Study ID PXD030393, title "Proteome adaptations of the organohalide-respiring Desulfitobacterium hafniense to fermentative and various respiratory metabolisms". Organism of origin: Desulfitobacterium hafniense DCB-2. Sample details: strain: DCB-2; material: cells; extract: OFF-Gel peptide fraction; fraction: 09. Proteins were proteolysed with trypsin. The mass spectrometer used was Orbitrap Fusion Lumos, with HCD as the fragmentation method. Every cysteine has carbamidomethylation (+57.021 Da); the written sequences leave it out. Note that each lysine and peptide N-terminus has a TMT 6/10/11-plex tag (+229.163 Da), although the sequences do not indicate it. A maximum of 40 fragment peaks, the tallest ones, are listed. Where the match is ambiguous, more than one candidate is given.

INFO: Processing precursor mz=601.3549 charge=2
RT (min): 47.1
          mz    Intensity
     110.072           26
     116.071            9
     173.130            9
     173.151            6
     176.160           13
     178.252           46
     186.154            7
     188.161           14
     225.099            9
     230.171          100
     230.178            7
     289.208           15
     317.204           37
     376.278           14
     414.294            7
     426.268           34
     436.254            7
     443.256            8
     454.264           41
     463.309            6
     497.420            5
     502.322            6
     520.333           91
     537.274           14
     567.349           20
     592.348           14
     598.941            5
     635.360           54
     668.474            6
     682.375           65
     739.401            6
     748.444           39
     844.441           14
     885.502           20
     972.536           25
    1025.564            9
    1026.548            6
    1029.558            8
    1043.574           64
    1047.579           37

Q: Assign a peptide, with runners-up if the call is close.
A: {"SHLDGSK": "almost certain, 99%"}

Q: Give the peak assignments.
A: immonium H = 110.072 | intact tag = 230.171 | a1 = 289.208 | b1 = 317.204 | y1 = 376.278 | a2 = 426.268 | b2-18 = 436.254 | y6^2+ = 443.256 | b2 = 454.264 | y2 = 463.309 | y3-18 = 502.322 | y3 = 520.333 | b3 = 567.349 | prec-18^2+ = 592.348 | y4 = 635.360 | b4 = 682.375 | b5 = 739.401 | y5 = 748.444 | y6 = 885.502

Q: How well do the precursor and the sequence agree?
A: By calculation the m/z is 601.3507, which means an error of +7.0 ppm.

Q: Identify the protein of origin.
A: Queuine tRNA-ribosyltransferase (tgt, B8FQV2), residues 117 to 123.

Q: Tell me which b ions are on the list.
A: b1, b2, b3, b4 and b5.

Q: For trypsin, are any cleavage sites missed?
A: None.